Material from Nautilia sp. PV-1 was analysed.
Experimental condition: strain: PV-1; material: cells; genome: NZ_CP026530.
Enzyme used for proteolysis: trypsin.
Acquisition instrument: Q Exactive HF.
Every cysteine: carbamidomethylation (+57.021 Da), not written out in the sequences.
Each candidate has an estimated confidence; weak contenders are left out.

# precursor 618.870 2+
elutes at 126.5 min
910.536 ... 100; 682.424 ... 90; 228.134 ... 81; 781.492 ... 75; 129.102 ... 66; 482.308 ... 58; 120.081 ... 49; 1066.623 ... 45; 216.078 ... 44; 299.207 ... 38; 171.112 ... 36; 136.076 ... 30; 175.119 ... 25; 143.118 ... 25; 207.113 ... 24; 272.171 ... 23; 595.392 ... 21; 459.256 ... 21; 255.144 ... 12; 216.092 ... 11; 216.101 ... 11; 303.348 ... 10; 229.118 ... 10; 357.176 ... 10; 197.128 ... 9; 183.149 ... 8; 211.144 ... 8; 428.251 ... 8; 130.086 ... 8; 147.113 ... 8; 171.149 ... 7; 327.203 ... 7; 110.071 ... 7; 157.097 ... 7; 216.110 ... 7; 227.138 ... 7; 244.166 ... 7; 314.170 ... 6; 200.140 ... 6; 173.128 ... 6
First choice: VAGVEVSLPIPR
Conf.: 99%
Mods: none | Elemental formula: C56H97N15O16 | Calculated mass: 1235.7238 Da | Share of listed intensity explained: 73% | Bonds covered: 9 of 11 | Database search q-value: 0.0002 | Precursor neutral mass: 1235.725 Da
What each peak is:
m/z 129.102: int GV-CO
m/z 143.118: a(2)+
m/z 157.097: int GV
m/z 171.112: b(2)+
m/z 175.119: y(1)+
m/z 183.149: int LP-CO
m/z 200.140: a(3)+
m/z 211.144: int LP
m/z 228.134: b(3)+
m/z 229.118: int VE
m/z 255.144: y(2)-NH3+
m/z 272.171: y(2)+
m/z 299.207: a(4)+
m/z 327.203: b(4)+
m/z 357.176: int AGVE
m/z 482.308: y(4)+
m/z 595.392: y(5)+
m/z 682.424: y(6)+
m/z 781.492: y(7)+
m/z 910.536: y(8)+
m/z 1066.623: y(10)+